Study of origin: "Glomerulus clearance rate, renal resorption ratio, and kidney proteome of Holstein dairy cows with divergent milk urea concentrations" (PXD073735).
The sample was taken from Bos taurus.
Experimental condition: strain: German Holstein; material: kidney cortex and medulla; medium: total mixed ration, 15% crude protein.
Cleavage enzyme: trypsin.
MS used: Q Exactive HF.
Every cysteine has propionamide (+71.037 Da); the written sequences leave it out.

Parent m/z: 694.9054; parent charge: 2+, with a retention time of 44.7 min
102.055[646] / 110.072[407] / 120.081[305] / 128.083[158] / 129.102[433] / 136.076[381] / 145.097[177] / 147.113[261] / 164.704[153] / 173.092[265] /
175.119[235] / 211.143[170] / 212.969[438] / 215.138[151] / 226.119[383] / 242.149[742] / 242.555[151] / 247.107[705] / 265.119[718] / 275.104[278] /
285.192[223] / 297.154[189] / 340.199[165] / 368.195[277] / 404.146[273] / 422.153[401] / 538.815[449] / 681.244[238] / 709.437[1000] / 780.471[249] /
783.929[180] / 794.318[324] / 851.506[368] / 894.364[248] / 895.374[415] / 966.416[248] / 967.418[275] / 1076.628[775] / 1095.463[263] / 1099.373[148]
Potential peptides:
1. LAGAPGAAAPLPVQR	fairly high, 90%
Modified residues: none | Elemental formula: C62H105N19O17 | Calculated monoisotopic mass: 1387.7936 Da | Explained intensity: 34% | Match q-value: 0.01 | Protein: Zinc finger protein 511 (ZNF511, E1BLM0) | Position in protein: 11-25 | Neutral mass: 1387.796 Da
Ion assignments: 175.119 (y1), 226.119 (int(GAP)), 242.149 (b3), 297.154 (int(AGAP)), 368.195 (int(PGAAA)), 538.815 (y11++), 709.437 (y6), 780.471 (y7), 851.506 (y8), 1076.628 (y11)